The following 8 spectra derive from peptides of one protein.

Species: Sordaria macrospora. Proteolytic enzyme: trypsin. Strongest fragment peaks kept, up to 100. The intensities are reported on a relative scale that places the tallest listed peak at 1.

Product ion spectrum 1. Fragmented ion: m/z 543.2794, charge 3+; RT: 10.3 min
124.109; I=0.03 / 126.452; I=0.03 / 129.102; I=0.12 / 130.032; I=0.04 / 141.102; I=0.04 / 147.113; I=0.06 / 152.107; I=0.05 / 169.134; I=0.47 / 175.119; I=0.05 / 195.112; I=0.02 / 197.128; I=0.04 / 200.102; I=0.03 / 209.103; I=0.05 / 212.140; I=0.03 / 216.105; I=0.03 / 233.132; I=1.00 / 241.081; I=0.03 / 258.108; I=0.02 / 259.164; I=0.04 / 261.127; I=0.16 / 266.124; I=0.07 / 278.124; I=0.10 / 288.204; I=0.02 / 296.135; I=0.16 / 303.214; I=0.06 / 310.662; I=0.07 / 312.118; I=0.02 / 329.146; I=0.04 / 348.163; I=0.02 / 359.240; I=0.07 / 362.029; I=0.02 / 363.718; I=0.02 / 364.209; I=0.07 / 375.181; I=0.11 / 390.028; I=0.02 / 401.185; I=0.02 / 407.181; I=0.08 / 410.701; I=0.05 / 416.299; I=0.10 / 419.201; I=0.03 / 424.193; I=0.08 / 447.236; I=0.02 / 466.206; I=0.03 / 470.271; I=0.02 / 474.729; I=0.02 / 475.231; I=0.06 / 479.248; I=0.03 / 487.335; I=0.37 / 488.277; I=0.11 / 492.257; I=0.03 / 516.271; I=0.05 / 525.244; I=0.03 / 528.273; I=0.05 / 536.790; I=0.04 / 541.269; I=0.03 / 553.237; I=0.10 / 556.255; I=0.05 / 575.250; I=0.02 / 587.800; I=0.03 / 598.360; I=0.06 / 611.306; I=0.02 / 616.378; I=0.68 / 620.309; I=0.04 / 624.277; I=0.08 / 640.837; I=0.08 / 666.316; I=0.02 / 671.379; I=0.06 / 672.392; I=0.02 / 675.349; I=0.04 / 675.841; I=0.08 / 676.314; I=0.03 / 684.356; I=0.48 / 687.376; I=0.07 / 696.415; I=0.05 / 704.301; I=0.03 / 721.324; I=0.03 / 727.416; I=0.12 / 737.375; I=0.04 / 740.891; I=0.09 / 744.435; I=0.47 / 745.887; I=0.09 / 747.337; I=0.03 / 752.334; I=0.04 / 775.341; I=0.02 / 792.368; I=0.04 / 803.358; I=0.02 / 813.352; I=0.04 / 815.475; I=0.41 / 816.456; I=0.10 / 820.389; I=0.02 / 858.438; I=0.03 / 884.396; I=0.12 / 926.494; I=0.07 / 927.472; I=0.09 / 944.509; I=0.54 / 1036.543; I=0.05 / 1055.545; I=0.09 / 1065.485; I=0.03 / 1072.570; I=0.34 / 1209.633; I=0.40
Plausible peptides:
1) M[+15.9949]ISAHQEAQEALRK: firm, 99%
Ion assignments: {"129.102": "y1-H2O", "147.113": "y1", "197.128": "b2-CH4SO", "200.102": "int(AQ)", "209.103": "int(AH)", "233.132": "a2", "258.108": "int(QE)", "261.127": "b2", "266.124": "int(HQ)", "278.124": "int(SAH-H2O)", "296.135": "int(SAH)", "303.214": "y2", "329.146": "int(QEA)", "348.163": "b3", "363.718": "y6-H2O 2+", "364.209": "y6-NH3 2+", "401.185": "b4-H2O", "407.181": "b7 2+", "416.299": "y3", "424.193": "int(SAHQ)", "466.206": "int(AHQE)", "470.271": "int(EALR)", "487.335": "y4", "492.257": "b5-CH4SO", "528.273": "y9-NH3 2+", "536.790": "y9 2+", "556.255": "b5", "598.360": "y5-H2O", "616.378": "y5", "640.837": "y11 2+", "675.349": "y12-H2O 2+", "675.841": "y12-NH3 2+", "684.356": "y12 2+", "727.416": "y6-NH3", "740.891": "y13 2+", "744.435": "y6", "813.352": "b7", "815.475": "y7", "820.389": "b8-CH4SO", "884.396": "b8", "944.509": "y8", "1055.545": "y9-NH3", "1072.570": "y9", "1209.633": "y10"}

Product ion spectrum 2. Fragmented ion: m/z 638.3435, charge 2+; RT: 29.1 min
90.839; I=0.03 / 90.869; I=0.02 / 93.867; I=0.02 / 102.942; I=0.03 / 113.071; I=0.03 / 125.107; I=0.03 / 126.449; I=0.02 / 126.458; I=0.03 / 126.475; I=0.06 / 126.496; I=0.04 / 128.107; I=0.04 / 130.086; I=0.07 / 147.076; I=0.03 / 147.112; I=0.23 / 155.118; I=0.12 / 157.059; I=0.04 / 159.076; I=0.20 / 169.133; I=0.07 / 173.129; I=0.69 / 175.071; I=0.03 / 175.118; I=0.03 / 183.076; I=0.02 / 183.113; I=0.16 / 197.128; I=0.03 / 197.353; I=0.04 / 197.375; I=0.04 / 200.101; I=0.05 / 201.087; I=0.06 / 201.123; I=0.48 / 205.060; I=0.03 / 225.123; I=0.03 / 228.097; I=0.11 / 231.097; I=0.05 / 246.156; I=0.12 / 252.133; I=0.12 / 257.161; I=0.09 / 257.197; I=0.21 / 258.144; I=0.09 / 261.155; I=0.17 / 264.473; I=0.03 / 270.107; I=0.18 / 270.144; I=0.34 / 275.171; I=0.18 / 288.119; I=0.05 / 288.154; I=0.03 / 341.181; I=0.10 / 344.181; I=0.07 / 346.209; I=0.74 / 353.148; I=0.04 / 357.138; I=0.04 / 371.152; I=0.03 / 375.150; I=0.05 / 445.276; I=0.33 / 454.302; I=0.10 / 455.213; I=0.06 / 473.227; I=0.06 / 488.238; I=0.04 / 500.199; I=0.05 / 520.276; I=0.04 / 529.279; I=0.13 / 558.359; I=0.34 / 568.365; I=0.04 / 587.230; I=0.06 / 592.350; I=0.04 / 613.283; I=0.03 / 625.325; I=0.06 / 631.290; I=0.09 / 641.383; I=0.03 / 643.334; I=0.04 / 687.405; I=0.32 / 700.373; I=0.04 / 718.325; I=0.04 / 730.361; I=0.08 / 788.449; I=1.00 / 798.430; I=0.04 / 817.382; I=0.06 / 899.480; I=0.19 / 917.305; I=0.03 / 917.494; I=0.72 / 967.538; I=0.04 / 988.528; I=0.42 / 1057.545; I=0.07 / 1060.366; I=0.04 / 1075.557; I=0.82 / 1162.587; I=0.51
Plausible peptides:
1) LSSAETELVAQK: firm, 99%
Ion assignments: {"130.086": "y1-NH3", "147.076": "int(SS-CO)", "147.112": "y1", "157.059": "int(SS-H2O)", "159.076": "int(SA)", "173.129": "a2", "175.071": "int(SS)", "183.076": "int(AE-H2O)", "183.113": "b2-H2O", "200.101": "int(AQ)", "201.087": "int(AE)", "201.123": "b2", "231.097": "int(ET)", "257.161": "y2-H2O", "258.144": "y2-NH3", "270.107": "int(SAE-H2O)", "270.144": "b3-H2O", "275.171": "y2", "288.119": "int(SAE)", "288.154": "b3", "341.181": "b4-H2O", "344.181": "int(TEL)", "346.209": "y3", "375.150": "int(SSAE)", "445.276": "y4", "473.227": "int(ETEL)", "488.238": "b5", "529.279": "y10-H2O 2+", "558.359": "y5", "687.405": "y6", "718.325": "b7", "788.449": "y7", "899.480": "y8-H2O", "917.494": "y8", "988.528": "y9", "1057.545": "y10-H2O", "1075.557": "y10", "1162.587": "y11"}

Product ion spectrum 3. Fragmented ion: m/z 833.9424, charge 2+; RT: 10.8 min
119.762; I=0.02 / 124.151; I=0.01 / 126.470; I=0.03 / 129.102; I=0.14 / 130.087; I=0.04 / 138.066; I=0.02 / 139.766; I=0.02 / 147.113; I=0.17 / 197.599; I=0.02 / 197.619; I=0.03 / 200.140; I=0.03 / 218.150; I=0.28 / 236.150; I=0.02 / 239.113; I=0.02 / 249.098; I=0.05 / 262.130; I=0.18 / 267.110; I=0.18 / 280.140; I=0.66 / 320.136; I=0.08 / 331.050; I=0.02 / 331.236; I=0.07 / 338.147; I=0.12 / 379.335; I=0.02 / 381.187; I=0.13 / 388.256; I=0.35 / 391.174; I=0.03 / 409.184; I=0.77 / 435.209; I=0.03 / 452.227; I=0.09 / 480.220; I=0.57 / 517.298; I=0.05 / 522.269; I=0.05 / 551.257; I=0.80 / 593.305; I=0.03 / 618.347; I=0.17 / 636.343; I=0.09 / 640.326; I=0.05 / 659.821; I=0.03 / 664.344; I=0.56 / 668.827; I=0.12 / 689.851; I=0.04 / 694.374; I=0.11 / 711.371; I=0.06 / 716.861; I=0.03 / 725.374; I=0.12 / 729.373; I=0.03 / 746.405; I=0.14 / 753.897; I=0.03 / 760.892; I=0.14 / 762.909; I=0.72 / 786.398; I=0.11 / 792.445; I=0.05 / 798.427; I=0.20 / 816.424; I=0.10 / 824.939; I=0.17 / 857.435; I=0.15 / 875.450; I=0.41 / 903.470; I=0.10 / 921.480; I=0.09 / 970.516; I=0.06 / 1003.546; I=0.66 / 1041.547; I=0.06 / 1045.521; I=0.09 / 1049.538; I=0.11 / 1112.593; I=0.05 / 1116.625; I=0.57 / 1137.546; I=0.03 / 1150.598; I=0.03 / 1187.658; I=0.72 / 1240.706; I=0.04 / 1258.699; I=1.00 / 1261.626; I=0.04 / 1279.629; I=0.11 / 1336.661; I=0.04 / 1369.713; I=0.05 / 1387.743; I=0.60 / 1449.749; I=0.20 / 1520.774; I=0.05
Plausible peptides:
1) AAHEAALKEQTEGLAK: firm, 99%
Ion assignments: {"129.102": "y1-H2O", "130.087": "y1-NH3", "147.113": "y1", "200.140": "y2-H2O", "218.150": "y2", "239.113": "int(HE-CO)", "249.098": "int(HE-H2O)", "262.130": "b3-H2O", "267.110": "int(HE)", "280.140": "b3", "320.136": "int(AHE-H2O)", "331.236": "y3", "338.147": "int(AHE)", "381.187": "a4", "388.256": "y4", "391.174": "b4-H2O", "409.184": "b4", "452.227": "a5", "480.220": "b5", "517.298": "y5", "551.257": "b6", "618.347": "y6", "636.343": "a7", "640.326": "b12 2+", "659.821": "b13-H2O 2+", "664.344": "b7", "668.827": "b13 2+", "694.374": "y13 2+", "716.861": "b14-NH3 2+", "725.374": "b14 2+", "729.373": "y7-NH3", "746.405": "y7", "753.897": "y14-H2O 2+", "760.892": "b15 2+", "762.909": "y14 2+", "792.445": "b8", "798.427": "y15 2+", "824.939": "prec-H2O 2+", "857.435": "y8-H2O", "875.450": "y8", "903.470": "b9-H2O", "921.480": "b9", "1003.546": "y9", "1049.538": "b10", "1116.625": "y10", "1150.598": "b11", "1187.658": "y11", "1240.706": "y12-H2O", "1258.699": "y12", "1261.626": "b12-H2O", "1279.629": "b12", "1336.661": "b13", "1387.743": "y13", "1449.749": "b14", "1520.774": "b15"}

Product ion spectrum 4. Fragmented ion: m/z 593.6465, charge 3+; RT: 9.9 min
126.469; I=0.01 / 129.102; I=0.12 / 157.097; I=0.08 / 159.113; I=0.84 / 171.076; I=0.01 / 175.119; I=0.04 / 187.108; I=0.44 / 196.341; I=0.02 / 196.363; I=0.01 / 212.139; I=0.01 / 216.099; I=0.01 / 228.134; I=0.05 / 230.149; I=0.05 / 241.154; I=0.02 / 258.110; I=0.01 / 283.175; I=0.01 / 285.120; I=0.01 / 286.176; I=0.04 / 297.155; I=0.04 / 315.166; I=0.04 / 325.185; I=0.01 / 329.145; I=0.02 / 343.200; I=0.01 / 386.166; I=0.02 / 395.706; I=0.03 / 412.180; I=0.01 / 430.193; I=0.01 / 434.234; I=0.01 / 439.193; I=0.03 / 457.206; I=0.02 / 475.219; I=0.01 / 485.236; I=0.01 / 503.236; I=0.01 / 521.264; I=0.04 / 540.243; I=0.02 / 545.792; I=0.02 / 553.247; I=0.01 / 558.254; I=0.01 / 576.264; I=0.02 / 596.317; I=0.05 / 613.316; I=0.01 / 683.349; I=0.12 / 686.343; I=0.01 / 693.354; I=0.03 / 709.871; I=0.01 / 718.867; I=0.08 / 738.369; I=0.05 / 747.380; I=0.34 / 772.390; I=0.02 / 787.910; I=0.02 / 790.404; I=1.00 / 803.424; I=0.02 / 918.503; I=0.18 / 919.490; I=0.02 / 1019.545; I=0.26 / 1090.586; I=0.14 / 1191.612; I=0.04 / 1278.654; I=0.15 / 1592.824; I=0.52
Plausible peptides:
1) SVVGASSTATKPTASSATR: firm, 99%
Ion assignments: {"129.102": "int(VG-CO)", "157.097": "int(VG)", "159.113": "a2", "175.119": "y1", "187.108": "b2", "212.139": "int(TK-H2O)", "216.099": "int(GAS)", "228.134": "int(VGA)", "230.149": "int(TK)", "286.176": "b3", "315.166": "int(VGAS)", "325.185": "b4-H2O", "343.200": "b4", "395.706": "y8 2+", "434.234": "y4", "521.264": "y5", "545.792": "y11 2+", "596.317": "y12 2+", "683.349": "y14 2+", "693.354": "y7", "709.871": "y15-H2O 2+", "718.867": "y15 2+", "738.369": "y16-H2O 2+", "747.380": "y16 2+", "772.390": "y8-H2O", "787.910": "y17-H2O 2+", "790.404": "y8", "918.503": "y9", "1019.545": "y10", "1090.586": "y11", "1191.612": "y12", "1278.654": "y13", "1592.824": "y17"}

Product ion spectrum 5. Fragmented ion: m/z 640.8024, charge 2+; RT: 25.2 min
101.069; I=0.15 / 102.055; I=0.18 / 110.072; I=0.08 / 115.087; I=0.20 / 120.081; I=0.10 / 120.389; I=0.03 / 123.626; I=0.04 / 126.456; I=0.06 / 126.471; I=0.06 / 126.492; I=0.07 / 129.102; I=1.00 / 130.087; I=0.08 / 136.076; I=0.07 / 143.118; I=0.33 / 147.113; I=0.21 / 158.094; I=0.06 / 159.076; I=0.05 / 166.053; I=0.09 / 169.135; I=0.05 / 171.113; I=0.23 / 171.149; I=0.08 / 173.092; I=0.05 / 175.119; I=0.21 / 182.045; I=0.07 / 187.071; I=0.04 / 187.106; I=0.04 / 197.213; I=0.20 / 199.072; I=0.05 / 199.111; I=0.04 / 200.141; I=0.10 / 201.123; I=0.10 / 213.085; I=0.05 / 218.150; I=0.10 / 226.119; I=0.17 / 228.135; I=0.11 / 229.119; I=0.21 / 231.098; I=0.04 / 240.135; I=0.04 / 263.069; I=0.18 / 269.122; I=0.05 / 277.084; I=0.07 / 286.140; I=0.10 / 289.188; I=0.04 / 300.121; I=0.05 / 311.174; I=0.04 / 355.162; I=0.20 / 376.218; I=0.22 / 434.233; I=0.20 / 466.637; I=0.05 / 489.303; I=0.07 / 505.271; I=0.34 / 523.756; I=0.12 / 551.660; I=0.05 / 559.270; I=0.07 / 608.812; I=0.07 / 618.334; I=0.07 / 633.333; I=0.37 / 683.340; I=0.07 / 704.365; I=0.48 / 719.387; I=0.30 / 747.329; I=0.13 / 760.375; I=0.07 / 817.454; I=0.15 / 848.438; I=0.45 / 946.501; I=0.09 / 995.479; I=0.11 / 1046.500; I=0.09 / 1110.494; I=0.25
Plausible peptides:
1) VADM[+15.9949]ETELSAAK: good, 90%
Ion assignments: {"102.055": "imm. E", "129.102": "y1-H2O", "130.087": "y1-NH3", "143.118": "a2", "147.113": "y1", "171.113": "b2", "201.123": "y2-NH3", "218.150": "y2", "286.140": "b3", "289.188": "y3", "376.218": "y4", "489.303": "y5", "719.387": "y7", "848.438": "y8", "995.479": "y9", "1046.500": "y10-CH4SO", "1110.494": "y10"}
Apparently also in the isolation window: AKDGVEM[+15.9949]PQEIAQATSAR [z=3] - y1 175.119, b2 200.141, y4 434.233, y5 505.271, y6 633.333, y7 704.365, b7 747.329, y8 817.454, y9 946.501

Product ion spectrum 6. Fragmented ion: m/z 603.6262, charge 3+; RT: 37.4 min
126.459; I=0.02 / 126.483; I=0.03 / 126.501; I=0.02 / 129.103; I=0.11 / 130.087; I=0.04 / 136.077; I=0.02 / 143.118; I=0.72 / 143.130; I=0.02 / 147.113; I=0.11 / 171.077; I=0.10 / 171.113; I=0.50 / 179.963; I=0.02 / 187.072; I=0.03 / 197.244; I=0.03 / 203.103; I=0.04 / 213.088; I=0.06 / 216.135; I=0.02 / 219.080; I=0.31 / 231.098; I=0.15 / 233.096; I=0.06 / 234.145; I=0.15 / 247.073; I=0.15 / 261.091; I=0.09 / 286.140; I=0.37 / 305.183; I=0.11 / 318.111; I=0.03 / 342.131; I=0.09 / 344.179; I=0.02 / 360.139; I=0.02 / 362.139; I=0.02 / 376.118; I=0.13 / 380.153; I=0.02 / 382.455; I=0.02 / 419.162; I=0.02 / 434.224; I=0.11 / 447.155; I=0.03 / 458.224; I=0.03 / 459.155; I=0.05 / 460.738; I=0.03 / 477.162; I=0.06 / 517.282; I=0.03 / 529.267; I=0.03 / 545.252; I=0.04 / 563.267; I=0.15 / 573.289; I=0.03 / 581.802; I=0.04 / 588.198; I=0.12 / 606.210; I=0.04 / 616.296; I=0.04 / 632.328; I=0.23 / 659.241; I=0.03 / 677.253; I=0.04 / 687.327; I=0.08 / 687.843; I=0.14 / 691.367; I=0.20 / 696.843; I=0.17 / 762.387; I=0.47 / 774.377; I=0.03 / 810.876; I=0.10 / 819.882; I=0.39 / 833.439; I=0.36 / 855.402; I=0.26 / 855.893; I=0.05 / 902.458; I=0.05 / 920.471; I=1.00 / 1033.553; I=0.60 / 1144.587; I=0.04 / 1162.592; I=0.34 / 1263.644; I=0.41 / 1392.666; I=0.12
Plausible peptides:
1) VADMETELSAAKEEASK: firm, 99%
Ion assignments: {"129.103": "y1-H2O", "130.087": "y1-NH3", "143.118": "a2", "147.113": "y1", "171.113": "b2", "187.072": "int(AD)", "203.103": "int(ET-CO)", "213.088": "int(ET-H2O)", "216.135": "y2-H2O", "219.080": "int(DM-CO)", "231.098": "int(ET)", "233.096": "int(ME-CO)", "234.145": "y2", "247.073": "int(DM)", "261.091": "int(ME)", "286.140": "b3", "305.183": "y3", "318.111": "int(ADM)", "342.131": "int(ETE-H2O)", "360.139": "int(ETE)", "362.139": "int(MET)", "376.118": "int(DME)", "434.224": "y4", "447.155": "int(ADME)", "458.224": "int(AKEE)", "460.738": "y9 2+", "477.162": "int(DMET)", "517.282": "y10 2+", "545.252": "y5-H2O", "563.267": "y5", "573.289": "y11-NH3 2+", "581.802": "y11 2+", "632.328": "y12 2+", "687.843": "y13-H2O 2+", "691.367": "y6", "696.843": "y13 2+", "810.876": "y15-H2O 2+", "819.882": "y15 2+", "833.439": "y8", "855.402": "y16 2+", "902.458": "y9-H2O", "920.471": "y9", "1033.553": "y10", "1144.587": "y11-H2O", "1162.592": "y11", "1263.644": "y12"}

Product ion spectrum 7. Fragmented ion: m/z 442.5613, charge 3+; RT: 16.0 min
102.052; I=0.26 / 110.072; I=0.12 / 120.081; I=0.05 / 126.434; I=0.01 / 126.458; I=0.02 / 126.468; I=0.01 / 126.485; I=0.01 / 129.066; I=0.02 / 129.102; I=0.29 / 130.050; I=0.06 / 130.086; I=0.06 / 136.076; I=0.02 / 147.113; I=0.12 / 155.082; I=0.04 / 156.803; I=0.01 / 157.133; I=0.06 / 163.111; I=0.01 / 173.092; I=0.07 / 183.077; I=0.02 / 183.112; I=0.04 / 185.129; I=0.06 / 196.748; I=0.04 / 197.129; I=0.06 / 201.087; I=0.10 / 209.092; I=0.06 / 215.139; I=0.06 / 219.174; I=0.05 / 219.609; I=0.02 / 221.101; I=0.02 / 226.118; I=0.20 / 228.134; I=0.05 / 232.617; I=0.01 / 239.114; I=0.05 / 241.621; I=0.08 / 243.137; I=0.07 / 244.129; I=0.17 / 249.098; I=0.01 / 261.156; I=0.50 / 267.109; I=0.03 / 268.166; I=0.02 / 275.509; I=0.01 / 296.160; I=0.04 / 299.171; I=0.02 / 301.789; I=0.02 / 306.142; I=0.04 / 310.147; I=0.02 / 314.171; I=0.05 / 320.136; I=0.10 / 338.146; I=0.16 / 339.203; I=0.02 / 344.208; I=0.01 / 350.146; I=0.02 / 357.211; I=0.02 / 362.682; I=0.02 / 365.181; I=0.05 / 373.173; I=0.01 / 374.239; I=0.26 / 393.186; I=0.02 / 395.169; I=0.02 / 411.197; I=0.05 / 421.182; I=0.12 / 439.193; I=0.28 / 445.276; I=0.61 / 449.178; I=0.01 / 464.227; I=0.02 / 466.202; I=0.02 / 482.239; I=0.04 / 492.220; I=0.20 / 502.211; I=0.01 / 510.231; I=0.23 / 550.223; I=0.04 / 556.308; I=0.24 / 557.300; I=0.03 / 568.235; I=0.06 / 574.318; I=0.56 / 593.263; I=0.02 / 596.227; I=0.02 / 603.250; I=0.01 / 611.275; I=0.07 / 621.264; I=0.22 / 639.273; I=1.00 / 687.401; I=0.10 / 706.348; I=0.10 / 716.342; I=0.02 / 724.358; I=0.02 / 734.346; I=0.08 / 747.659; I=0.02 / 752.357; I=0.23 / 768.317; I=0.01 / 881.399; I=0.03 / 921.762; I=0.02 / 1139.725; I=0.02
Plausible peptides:
1) AEHTAEIEALNK: firm, 98%
Ion assignments: {"110.072": "imm. H", "129.102": "y1-H2O", "130.086": "y1-NH3", "147.113": "y1", "157.133": "int(AL-CO)", "173.092": "a2", "183.077": "b2-H2O", "185.129": "int(AL)", "201.087": "b2", "221.101": "int(HT-H2O)", "228.134": "int(LN)", "239.114": "int(HT)", "244.129": "y2-NH3", "249.098": "int(EH-H2O)", "261.156": "y2", "267.109": "int(EH)", "296.160": "int(AEI-H2O)", "299.171": "int(ALN)", "310.147": "a3", "314.171": "int(AEI)", "320.136": "b6 2+", "338.146": "b3", "344.208": "y6 2+", "357.211": "y3-NH3", "374.239": "y3", "411.197": "a4", "421.182": "b4-H2O", "439.193": "b4", "445.276": "y4", "482.239": "a5", "492.220": "b5-H2O", "510.231": "b5", "556.308": "y5-H2O", "574.318": "y5", "611.275": "a6", "621.264": "b6-H2O", "639.273": "b6", "687.401": "y6", "724.358": "a7", "734.346": "b7-H2O", "752.357": "b7", "881.399": "b8"}

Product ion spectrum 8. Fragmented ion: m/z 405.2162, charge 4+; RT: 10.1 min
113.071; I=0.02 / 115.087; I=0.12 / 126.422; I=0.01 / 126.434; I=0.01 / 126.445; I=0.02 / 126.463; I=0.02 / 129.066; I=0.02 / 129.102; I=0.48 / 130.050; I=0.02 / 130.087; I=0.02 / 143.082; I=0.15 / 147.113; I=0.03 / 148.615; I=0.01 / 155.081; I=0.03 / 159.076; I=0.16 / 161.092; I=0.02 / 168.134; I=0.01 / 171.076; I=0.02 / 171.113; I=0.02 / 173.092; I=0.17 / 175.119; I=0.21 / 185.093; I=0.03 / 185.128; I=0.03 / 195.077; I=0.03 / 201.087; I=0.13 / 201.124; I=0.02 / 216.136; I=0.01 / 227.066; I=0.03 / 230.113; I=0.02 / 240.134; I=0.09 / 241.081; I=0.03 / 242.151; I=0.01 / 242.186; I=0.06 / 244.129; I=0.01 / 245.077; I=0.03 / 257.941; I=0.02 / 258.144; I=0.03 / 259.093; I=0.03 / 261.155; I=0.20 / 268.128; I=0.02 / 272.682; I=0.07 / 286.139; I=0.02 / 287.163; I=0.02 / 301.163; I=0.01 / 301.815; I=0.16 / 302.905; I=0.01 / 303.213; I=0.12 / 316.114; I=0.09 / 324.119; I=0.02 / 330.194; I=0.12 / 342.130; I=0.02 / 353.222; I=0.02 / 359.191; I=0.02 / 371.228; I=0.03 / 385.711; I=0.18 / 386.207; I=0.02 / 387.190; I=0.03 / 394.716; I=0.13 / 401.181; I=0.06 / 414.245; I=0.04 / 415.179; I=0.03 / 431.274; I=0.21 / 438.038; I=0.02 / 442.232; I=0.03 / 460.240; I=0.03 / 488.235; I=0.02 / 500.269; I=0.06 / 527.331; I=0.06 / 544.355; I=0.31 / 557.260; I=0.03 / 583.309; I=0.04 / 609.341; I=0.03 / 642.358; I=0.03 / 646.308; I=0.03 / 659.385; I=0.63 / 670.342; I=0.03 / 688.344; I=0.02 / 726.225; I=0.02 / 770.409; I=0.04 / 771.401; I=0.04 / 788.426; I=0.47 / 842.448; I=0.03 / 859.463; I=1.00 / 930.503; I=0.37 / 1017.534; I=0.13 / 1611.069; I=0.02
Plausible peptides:
1) LKEETSAAEDLQKR: firm, 98%
Ion assignments: {"115.087": "int(AA-CO)", "143.082": "int(AA)", "159.076": "int(SA)", "173.092": "int(AE-CO)", "175.119": "y1", "201.087": "int(AE)", "216.136": "y3 2+", "227.066": "int(ED-H2O)", "230.113": "int(SAA)", "240.134": "int(KE-H2O)", "241.081": "int(EE-H2O)", "242.151": "int(LQ)", "242.186": "b2", "245.077": "int(ED)", "258.144": "int(KE)", "259.093": "int(EE)", "272.682": "y4 2+", "287.163": "y7 3+", "301.163": "b5 2+", "303.213": "y2", "316.114": "int(AED)", "330.194": "y5 2+", "353.222": "b3-H2O", "371.228": "b3", "385.711": "y6-H2O 2+", "386.207": "y6-NH3 2+", "394.716": "y6 2+", "414.245": "y3-NH3", "431.274": "y3", "488.235": "int(KEET)", "500.269": "b4", "527.331": "y4-NH3", "544.355": "y4", "583.309": "b5-H2O", "642.358": "y5-NH3", "659.385": "y5", "670.342": "b6-H2O", "688.344": "b6", "770.409": "y6-H2O", "771.401": "y6-NH3", "788.426": "y6", "859.463": "y7", "930.503": "y8", "1017.534": "y9"}

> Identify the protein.
Uncharacterized protein (SMACR_03465, A0A8S8ZXP4).

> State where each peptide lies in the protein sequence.
SVVGASSTATKPTASSATR (100-118), AEHTAEIEALNK (358-369), LSSAETELVAQK (378-389), VADMETELSAAK (560-571), VADMETELSAAKEEASK (560-576), LKEETSAAEDLQKR (636-649), MISAHQEAQEALRK (1114-1127), AAHEAALKEQTEGLAK (1153-1168).

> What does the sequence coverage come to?
104 of 1436 residues covered (7%).